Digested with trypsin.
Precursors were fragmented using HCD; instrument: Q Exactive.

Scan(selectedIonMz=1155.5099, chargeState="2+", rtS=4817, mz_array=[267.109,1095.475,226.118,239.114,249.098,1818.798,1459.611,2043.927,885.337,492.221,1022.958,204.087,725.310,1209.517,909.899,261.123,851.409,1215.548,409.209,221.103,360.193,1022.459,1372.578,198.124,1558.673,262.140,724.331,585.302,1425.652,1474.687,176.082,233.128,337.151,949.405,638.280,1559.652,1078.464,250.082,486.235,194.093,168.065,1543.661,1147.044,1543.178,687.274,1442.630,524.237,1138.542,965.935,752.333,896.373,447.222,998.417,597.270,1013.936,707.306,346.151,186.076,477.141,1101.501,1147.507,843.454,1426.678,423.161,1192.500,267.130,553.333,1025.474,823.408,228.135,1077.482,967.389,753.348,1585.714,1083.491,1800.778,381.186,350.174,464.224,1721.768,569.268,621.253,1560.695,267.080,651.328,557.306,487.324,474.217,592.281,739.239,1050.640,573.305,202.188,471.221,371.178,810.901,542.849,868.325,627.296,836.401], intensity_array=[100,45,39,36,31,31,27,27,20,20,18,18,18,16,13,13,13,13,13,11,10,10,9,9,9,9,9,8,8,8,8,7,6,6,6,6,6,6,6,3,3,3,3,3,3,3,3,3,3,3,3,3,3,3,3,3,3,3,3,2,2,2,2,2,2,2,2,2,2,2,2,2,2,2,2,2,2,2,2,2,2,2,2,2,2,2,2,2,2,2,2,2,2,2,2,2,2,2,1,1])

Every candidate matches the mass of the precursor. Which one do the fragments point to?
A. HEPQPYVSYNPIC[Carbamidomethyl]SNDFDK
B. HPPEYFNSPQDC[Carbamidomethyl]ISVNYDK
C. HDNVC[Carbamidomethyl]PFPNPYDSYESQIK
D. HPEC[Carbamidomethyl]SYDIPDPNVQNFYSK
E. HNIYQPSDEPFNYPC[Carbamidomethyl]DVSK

HEPQPYVSYNPIC[Carbamidomethyl]SNDFDK, listed as A. Tally of matched b and y ions: 24 for A, 2 for B, 0 for C, 0 for D and 1 for E.

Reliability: 99%
Marked peaks: 198.124 (int(PQ-CO)) | 226.118 (int(PQ)) | 233.128 (int(PY-CO)) | 239.114 (a2) | 249.098 (b2-H2O) | 261.123 (int(PY)) | 262.140 (y2) | 267.109 (b2) | 346.151 (b3-H2O) | 360.193 (int(PYV)) | 371.178 (int(PIC[Carbamidomethyl])) | 409.209 (y3) | 447.222 (int(PYVS)) | 464.224 (a4) | 474.217 (b4-H2O) | 477.141 (int(C[Carbamidomethyl]SND)) | 486.235 (int(PQPY)) | 492.221 (b4) | 524.237 (y4) | 585.302 (int(PQPYV)) | 621.253 (y5-NH3) | 638.280 (y5) | 687.274 (int(PIC[Carbamidomethyl]SND)) | 707.306 (y6-H2O) | 724.331 (int(PYVSYN)) | 725.310 (y6) | 752.333 (b6) | 823.408 (a7) | 851.409 (b7) | 868.325 (y7-NH3) | 885.337 (y7) | 909.899 (y15++) | 998.417 (y8) | 1013.936 (y17-NH3++) | 1022.459 (y17++) | 1022.958 (y17++ isotope) | 1077.482 (y9-H2O) | 1078.464 (y9-NH3) | 1083.491 (b9-H2O) | 1095.475 (y9) | 1101.501 (b9) | 1192.500 (y10-NH3) | 1209.517 (y10) | 1215.548 (b10) | 1372.578 (y11) | 1459.611 (y12) | 1558.673 (y13) | 1585.714 (b13) | 1721.768 (y14) | 1800.778 (y15-H2O) | 1818.798 (y15) | 2043.927 (y17)